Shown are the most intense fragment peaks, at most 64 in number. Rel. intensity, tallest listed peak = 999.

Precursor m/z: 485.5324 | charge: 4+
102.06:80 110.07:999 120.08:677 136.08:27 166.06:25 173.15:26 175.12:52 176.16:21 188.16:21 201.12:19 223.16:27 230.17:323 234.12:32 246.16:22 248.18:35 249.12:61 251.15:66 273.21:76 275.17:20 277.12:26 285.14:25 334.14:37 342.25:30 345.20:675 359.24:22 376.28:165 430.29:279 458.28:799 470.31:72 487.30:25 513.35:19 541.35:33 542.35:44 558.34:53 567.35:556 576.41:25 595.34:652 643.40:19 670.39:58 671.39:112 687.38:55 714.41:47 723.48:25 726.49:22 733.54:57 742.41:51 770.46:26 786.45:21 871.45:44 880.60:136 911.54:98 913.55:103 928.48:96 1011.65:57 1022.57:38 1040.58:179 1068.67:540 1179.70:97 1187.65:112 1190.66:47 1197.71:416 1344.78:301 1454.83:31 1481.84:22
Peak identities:
376.28,y1
733.54,y2
880.60,y3
1011.65,y4
1068.67,y5
1197.71,y6
1344.78,y7
1481.84,y8
345.20,b1
458.28,b2
595.34,b3
742.41,b4
871.45,b5
928.48,b6
1179.70,y6-H2O
430.29,a2
567.35,a3
714.41,a4
223.16,int. LH-CO
249.12,int. FE-CO
251.15,int. LH
277.12,int. FE
285.14,int. HF
334.14,int. FEG
102.06,Imm-E
110.07,Imm-H
120.08,Imm-F
230.17,tag ion
ID: (tmt)-DLHFEGMFK(tmt)K(tmt)
How sure: high, 99%
Monoisotopic mass: 1938.1006 Da; Mass error: -0.0 ppm; Backbone bonds with an ion: 9 of 9; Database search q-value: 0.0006; From protein: ER membrane protein complex subunit 3 (EMC3, Q9P0I2); Neutral mass: 1938.100 Da

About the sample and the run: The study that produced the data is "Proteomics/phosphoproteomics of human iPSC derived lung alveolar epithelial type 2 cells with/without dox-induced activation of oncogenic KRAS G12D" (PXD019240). The sample under study is from Homo sapiens. Experimental condition: strain: iPSC line with NKX2-1 GFP and SFTPC tdTomato reporters; material: iPSC-derived alveolar epithelial type 2 cells; genotype: doxycycline-inducible KRAS G12D in AAVS1; extract: whole proteome; tmt mix: doxycycline vs vehicle. The protease used was trypsin. Mass spectrometer used: Q Exactive HF-X. Note that fragments of known charge are reported as if singly charged.